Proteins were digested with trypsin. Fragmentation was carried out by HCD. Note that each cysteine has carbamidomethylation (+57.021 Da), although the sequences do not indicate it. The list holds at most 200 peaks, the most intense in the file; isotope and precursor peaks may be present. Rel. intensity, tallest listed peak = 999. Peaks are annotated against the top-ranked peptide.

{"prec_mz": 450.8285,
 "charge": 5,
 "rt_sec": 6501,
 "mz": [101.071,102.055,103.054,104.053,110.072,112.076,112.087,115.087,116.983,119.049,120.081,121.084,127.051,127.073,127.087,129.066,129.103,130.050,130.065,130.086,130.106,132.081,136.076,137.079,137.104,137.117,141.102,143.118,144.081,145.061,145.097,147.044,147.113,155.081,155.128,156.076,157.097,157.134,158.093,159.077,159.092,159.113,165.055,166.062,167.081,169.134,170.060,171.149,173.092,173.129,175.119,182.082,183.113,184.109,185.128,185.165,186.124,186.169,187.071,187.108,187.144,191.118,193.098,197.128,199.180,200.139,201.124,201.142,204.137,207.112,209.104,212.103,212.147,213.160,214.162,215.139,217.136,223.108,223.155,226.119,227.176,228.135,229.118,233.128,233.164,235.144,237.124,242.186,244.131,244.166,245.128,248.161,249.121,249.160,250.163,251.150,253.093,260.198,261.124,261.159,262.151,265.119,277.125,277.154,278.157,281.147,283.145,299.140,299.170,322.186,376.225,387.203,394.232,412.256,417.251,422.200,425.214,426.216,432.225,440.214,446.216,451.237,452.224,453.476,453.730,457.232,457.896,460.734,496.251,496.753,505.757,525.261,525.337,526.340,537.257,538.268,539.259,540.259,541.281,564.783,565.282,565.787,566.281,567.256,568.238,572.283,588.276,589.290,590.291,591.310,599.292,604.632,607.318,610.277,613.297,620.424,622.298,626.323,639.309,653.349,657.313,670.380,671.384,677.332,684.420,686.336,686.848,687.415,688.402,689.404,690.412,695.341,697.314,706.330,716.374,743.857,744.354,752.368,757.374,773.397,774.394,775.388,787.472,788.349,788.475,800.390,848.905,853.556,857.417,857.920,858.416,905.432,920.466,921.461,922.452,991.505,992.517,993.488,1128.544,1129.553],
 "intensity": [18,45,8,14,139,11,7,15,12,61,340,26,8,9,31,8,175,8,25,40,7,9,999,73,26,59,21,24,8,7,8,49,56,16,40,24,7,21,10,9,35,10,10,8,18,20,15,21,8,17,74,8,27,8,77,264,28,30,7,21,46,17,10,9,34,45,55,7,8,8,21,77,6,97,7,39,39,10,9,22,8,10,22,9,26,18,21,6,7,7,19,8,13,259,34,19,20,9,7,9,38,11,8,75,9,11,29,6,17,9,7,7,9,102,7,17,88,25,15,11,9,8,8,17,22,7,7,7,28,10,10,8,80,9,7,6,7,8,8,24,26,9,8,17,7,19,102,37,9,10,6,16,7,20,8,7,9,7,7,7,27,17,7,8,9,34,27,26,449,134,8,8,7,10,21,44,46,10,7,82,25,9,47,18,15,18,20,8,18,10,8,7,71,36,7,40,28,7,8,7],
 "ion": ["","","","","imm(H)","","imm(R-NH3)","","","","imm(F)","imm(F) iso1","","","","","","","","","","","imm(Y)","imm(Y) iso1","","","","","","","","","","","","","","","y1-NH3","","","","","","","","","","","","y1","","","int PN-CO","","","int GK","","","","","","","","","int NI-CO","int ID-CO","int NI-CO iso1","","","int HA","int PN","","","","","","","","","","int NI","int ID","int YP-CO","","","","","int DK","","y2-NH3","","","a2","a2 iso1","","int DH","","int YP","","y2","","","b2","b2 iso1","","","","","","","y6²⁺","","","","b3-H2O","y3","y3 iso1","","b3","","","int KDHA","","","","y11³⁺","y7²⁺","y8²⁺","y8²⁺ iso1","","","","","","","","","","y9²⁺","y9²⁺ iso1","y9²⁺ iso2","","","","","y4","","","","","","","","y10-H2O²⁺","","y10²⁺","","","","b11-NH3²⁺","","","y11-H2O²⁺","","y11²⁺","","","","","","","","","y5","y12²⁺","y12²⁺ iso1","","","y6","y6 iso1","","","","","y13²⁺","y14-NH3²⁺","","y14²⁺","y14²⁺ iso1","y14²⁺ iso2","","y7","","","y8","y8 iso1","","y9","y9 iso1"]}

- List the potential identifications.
  1) YLYPNIDKDHAFGKYYSR: 99%